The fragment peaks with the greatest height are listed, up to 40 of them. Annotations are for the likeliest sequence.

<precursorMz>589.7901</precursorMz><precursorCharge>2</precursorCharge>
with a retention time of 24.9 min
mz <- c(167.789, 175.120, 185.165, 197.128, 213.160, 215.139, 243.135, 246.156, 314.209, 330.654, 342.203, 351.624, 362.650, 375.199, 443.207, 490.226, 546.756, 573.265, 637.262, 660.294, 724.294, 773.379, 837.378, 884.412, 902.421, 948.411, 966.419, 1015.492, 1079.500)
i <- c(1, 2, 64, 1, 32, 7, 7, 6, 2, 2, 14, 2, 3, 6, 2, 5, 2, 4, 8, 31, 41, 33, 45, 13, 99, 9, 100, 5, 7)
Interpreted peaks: [(175.120, "y1"), (246.156, "y2"), (375.199, "y3"), (490.226, "y4"), (637.262, "y5"), (724.294, "y6"), (362.650, "y6(2+)"), (837.378, "y7"), (966.419, "y8"), (1079.500, "y9"), (213.160, "b2"), (342.203, "b3"), (573.265, "y5-CH4SO"), (660.294, "y6-CH4SO"), (330.654, "y6-CH4SO(2+)"), (773.379, "y7-CH4SO"), (902.421, "y8-CH4SO"), (948.411, "y8-H2O"), (185.165, "a2"), (314.209, "a3"), (215.139, "internal IE-CO"), (243.135, "internal IE")]
Candidate peptides: {"VIELSM(+15.99)DEAR": 0.99}
PTMs: oxidation on M6
Elemental formula: C48H83N13O19S
Calculated mass: 1177.5649 Da
Matched intensity: 95%
Protein match: ATP-dependent Clp protease ATP-binding subunit ClpC (clpC, Q99W78)
Position in protein: 87-96
Organism: Staphylococcus aureus

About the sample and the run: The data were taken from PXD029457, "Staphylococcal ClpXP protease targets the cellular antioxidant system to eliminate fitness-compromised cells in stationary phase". This sample is of Staphylococcus aureus origin. The enzyme used for digestion was trypsin. Instrument | Orbitrap Fusion Lumos.